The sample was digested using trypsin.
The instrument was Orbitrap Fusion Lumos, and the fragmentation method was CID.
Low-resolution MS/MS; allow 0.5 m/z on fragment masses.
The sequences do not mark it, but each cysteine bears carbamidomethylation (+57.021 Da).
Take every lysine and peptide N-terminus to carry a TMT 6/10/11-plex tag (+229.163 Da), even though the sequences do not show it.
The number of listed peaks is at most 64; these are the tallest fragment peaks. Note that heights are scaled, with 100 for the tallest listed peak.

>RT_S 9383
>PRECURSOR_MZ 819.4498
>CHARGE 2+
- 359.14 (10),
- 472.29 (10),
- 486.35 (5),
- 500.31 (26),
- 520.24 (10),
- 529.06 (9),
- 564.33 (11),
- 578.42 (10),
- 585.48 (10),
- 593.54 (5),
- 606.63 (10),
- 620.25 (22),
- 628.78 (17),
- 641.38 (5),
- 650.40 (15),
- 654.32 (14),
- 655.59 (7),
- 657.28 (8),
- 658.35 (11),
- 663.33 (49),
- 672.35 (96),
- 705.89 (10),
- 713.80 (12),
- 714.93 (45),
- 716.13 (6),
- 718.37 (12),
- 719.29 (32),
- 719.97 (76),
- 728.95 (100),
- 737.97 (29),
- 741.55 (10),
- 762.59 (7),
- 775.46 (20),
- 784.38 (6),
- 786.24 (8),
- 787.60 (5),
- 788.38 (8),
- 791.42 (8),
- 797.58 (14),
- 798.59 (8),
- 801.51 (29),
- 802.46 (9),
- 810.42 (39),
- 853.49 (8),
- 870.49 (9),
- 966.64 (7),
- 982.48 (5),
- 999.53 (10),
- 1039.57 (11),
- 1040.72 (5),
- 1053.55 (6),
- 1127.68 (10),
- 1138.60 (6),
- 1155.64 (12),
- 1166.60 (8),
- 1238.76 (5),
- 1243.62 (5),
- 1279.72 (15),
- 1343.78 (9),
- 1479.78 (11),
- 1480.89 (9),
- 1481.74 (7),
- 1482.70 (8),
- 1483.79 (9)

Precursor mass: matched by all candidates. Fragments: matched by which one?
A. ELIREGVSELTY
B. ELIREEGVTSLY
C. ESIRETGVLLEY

Selected: B, ELIREEGVTSLY. Matches (b and y ions) = 9 for A, 17 for B and 3 for C.

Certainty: 99%
Fragment annotation: 1053.55 y9 | 1166.60 y10 | 1279.72 y11 | 359.14 b1 | 472.29 b2 | 585.48 b3 | 741.55 b4 | 870.49 b5 | 999.53 b6 | 500.31 b6++ | 529.06 b7++ | 1155.64 b8 | 578.42 b8++ | 1343.78 b10 | 672.35 b10++ | 728.95 b11++ | 564.33 y5-H2O | 853.49 b5-NH3 | 982.48 b6-NH3 | 1039.57 b7-NH3 | 1138.60 b8-NH3 | 1238.76 b9-H2O | 1127.68 a8 | 810.42 precursor-H2O++ | 1040.72 b7-NH3 M+1